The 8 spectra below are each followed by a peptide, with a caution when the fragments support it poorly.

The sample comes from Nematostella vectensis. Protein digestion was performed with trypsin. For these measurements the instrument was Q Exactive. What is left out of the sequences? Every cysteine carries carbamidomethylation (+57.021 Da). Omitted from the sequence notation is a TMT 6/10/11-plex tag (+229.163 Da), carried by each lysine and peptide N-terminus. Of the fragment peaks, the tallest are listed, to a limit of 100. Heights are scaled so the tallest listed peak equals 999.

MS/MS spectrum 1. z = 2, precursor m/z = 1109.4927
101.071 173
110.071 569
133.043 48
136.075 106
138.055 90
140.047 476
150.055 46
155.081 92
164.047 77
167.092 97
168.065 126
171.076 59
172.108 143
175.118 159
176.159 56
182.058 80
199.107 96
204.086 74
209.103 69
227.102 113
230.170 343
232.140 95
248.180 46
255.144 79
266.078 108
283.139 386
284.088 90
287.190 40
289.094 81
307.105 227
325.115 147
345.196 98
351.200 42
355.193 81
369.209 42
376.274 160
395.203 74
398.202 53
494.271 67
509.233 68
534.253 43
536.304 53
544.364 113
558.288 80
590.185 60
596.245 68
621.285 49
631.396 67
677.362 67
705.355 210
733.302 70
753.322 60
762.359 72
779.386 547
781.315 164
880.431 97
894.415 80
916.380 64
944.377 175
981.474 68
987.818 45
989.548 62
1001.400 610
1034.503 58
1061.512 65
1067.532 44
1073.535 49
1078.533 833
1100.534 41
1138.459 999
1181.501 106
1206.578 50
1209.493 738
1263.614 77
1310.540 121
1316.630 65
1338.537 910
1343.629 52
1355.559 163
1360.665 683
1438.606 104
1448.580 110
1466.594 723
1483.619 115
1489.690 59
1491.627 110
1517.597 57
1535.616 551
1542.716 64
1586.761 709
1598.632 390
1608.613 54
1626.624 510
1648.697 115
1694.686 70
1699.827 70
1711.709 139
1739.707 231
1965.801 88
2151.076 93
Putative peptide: unassigned

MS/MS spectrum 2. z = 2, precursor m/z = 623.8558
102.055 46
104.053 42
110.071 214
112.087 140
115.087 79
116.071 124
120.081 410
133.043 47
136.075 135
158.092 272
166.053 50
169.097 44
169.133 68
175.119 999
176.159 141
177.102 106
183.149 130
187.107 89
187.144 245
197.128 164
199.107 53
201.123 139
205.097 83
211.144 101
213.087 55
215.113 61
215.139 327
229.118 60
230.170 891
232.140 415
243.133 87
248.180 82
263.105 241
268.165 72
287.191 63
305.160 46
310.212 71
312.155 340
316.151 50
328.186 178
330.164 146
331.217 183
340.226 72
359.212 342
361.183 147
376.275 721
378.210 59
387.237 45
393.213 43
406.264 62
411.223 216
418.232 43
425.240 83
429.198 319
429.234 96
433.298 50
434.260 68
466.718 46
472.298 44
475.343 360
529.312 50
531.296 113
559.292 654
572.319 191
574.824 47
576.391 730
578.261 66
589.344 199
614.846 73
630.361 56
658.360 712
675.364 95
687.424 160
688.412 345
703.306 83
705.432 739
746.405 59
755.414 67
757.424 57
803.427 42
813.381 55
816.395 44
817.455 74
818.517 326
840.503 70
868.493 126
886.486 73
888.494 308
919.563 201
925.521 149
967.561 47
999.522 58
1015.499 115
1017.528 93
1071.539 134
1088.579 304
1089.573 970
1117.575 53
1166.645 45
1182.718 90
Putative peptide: EAEVPLGFR (high, 99%)
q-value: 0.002; Taxon: Nematostella vectensis
Fragment assignments: 102.055 (imm. E), 112.087 (imm. R-NH3), 120.081 (imm. F), 158.092 (y1-NH3), 175.119 (y1), 230.170 (intact tag), 268.165 (int PLG), 305.160 (y2-NH3), 310.212 (int VPL), 331.217 (a1), 359.212 (b1), 531.296 (a3), 559.292 (b3), 572.319 (y5-NH3), 589.344 (y5), 614.846 (precursor-H2O^2), 630.361 (a4), 658.360 (b4), 688.412 (y6), 755.414 (b5), 817.455 (y7), 840.503 (a6), 868.493 (b6), 888.494 (y8), 925.521 (b7)

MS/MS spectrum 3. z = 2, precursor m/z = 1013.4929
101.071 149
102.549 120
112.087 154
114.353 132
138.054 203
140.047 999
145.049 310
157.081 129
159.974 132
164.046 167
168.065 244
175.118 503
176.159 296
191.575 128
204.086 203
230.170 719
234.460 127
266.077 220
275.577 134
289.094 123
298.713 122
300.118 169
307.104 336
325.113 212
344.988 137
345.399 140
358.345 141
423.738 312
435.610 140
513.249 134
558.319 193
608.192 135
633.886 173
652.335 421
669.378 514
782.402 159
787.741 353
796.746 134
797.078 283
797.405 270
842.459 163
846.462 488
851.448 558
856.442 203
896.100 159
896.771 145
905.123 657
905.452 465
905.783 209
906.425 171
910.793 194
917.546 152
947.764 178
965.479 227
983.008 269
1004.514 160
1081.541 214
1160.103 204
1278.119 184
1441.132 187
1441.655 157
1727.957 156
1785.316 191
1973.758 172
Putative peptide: unassigned

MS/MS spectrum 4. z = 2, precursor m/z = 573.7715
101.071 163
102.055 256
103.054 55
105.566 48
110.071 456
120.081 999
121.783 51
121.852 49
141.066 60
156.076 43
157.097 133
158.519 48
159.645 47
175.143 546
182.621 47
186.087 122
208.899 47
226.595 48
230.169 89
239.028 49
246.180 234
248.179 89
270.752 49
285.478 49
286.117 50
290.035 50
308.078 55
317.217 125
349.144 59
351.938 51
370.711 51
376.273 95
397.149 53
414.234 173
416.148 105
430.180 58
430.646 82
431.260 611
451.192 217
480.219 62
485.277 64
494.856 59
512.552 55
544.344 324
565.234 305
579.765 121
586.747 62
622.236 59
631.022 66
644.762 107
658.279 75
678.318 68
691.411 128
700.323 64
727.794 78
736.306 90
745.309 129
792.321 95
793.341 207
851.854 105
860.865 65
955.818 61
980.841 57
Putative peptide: unassigned

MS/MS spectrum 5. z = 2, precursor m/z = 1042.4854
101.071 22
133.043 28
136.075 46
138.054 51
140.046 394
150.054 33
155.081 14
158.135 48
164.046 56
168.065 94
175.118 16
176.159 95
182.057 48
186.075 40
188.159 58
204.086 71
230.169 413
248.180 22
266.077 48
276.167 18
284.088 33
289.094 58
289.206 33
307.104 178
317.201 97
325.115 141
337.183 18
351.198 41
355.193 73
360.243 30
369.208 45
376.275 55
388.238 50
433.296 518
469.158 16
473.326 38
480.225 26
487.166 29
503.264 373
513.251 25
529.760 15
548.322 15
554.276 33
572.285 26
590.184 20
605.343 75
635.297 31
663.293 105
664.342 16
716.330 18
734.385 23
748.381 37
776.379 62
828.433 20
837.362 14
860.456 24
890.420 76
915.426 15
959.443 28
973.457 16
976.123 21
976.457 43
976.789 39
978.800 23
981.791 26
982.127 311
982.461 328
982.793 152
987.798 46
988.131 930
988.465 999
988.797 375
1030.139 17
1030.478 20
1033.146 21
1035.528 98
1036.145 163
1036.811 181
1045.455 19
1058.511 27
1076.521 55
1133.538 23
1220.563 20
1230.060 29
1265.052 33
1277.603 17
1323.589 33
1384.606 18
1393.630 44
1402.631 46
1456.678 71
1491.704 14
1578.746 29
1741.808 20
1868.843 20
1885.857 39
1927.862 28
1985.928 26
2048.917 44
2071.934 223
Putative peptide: unassigned

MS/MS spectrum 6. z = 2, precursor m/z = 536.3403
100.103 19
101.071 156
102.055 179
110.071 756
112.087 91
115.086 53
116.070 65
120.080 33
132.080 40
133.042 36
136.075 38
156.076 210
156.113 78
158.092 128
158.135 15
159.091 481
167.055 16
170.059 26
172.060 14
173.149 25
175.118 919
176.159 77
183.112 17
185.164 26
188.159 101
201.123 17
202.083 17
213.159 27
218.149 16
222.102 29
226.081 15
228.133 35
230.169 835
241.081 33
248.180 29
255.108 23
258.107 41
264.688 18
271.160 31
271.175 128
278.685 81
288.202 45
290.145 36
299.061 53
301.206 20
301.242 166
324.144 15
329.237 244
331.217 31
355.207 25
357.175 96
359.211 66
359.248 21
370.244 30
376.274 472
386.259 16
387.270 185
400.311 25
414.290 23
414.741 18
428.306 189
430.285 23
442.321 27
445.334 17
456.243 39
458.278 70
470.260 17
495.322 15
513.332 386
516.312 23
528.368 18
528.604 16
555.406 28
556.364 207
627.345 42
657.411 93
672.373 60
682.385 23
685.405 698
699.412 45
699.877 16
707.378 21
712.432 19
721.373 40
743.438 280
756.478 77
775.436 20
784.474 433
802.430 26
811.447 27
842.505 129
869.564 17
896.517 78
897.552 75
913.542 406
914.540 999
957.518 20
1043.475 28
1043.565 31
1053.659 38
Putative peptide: VLNEVLR (fairly high, 85%); alternatively anything else (very low, 15%)
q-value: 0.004; Taxon: Nematostella vectensis
Fragment assignments: 102.055 (imm. E), 112.087 (imm. R-NH3), 158.092 (y1-NH3), 175.118 (y1), 230.169 (intact tag), 271.175 (y2-NH3), 288.202 (y2), 301.242 (a1), 329.237 (b1), 357.175 (int LNE), 370.244 (y3-NH3), 387.270 (y3), 442.321 (b2), 456.243 (int LNEV), 516.312 (y4), 528.368 (a3), 556.364 (b3), 657.411 (a4), 685.405 (b4), 743.438 (y6), 756.478 (a5), 784.474 (b5), 869.564 (a6), 897.552 (b6)

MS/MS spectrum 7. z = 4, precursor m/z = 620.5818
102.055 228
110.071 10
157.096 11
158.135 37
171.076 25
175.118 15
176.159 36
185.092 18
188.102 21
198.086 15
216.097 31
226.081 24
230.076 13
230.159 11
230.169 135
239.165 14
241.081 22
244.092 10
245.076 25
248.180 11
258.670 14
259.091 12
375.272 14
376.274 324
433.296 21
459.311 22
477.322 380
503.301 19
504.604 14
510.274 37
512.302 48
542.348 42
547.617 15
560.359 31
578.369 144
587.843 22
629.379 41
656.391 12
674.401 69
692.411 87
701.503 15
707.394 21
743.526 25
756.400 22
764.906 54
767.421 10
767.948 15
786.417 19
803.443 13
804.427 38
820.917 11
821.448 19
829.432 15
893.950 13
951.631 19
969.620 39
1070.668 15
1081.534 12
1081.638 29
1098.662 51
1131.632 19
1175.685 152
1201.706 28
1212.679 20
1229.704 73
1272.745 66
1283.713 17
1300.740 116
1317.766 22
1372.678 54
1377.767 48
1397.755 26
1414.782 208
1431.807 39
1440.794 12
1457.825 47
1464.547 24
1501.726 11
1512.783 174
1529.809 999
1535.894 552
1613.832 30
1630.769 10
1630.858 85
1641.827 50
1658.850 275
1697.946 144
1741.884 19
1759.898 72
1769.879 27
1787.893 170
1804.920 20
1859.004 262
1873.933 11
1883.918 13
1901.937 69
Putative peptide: KRPEEMANDEENTTK (high, 98%)
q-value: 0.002; Taxon: Nematostella vectensis
Fragment assignments: 102.055 (imm. E), 188.102 (int NT-CO), 198.086 (int NT-H2O), 216.097 (int NT), 226.081 (int EN-H2O), 230.076 (int ND), 230.159 (y2-H2O^2), 230.169 (intact tag), 239.165 (y2^2), 241.081 (int EE-H2O), 244.092 (int EN), 245.076 (int DE), 259.091 (int EE), 376.274 (y1), 459.311 (y2-H2O), 477.322 (y2), 560.359 (y3-H2O), 578.369 (y3), 674.401 (y4-H2O), 692.411 (y4), 743.526 (b2), 756.400 (b9-H2O^2), 803.443 (y5-H2O), 804.427 (y5-NH3), 820.917 (b10-H2O^2), 821.448 (y5), 969.620 (b4), 1070.668 (a5), 1081.638 (b5-NH3), 1098.662 (b5), 1201.706 (a6), 1212.679 (b6-NH3), 1229.704 (b6), 1272.745 (a7), 1283.713 (b7-NH3), 1300.740 (b7), 1397.755 (b8-NH3), 1414.782 (b8), 1512.783 (b9-NH3), 1529.809 (b9), 1630.858 (a10), 1641.827 (b10-NH3), 1658.850 (b10), 1759.898 (a11), 1769.879 (b11-H2O), 1787.893 (b11), 1873.933 (a12), 1883.918 (b12-H2O), 1901.937 (b12)

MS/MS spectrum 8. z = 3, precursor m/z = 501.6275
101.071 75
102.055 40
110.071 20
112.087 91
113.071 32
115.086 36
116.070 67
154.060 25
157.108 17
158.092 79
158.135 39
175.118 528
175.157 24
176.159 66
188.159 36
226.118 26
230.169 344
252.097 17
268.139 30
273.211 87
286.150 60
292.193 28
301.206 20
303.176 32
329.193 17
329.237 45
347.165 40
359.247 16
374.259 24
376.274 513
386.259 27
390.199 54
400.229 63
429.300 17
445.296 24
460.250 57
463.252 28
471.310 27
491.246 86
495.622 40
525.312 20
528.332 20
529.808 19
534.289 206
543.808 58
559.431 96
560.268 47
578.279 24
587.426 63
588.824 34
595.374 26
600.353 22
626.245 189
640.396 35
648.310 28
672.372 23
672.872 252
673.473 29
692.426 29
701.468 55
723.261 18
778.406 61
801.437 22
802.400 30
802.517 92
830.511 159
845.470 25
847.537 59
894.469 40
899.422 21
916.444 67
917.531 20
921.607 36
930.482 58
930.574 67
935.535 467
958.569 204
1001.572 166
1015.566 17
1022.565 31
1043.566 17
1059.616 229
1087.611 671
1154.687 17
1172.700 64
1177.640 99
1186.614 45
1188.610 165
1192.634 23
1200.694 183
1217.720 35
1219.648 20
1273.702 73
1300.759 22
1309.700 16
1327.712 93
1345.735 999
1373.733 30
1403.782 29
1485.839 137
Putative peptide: KNEQEIQR (fairly high, 90%)
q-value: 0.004; Taxon: Nematostella vectensis
Fragment assignments: 101.071 (imm. Q), 102.055 (imm. E), 112.087 (imm. R-NH3), 157.108 (y1-H2O), 158.092 (y1-NH3), 175.118 (y1), 230.169 (intact tag), 268.139 (y6^3), 286.150 (y2-NH3), 303.176 (y2), 495.622 (precursor-H2O^3), 559.431 (a1), 587.426 (b1), 673.473 (a2), 701.468 (b2), 802.400 (y6), 802.517 (a3), 830.511 (b3), 899.422 (y7-NH3), 916.444 (y7), 930.574 (a4), 958.569 (b4), 1059.616 (a5), 1087.611 (b5), 1172.700 (a6), 1200.694 (b6)